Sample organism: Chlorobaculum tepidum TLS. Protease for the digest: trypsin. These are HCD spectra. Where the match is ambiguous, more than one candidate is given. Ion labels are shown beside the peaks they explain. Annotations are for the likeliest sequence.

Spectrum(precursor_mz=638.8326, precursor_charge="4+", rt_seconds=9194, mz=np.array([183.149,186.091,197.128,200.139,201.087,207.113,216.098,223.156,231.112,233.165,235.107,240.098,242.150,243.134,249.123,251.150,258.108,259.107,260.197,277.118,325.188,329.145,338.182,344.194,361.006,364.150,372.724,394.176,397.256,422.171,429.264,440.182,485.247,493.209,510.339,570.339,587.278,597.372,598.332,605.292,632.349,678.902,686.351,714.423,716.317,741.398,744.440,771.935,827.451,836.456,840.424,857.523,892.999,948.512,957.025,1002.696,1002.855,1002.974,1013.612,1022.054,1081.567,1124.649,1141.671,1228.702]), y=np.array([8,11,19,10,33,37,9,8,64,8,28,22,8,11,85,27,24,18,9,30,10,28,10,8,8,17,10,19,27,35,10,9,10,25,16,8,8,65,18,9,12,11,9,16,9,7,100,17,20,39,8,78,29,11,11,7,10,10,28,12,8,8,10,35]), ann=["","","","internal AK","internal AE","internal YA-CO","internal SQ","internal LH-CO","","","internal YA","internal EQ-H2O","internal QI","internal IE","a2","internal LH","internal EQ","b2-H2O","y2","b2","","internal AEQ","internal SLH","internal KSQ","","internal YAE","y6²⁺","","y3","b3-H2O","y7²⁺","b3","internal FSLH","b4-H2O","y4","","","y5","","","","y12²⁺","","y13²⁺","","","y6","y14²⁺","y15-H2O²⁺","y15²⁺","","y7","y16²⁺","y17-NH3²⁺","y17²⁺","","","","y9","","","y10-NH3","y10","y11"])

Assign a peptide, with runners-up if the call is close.
#1 EFYAEQIEDAKSQGVLFSLHLK (0.99)

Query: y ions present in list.
y2, y3, y4, y5, y6, y7, y9, y10, y11, y12, y13, y14, y15, y16 and y17.

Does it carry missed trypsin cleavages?
The enzyme failed to cut after K11, giving a count of 1.

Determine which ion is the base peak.
The signal at m/z 744.440 corresponds to y6, namely the last 6 residues (FSLHLK), charge 1+.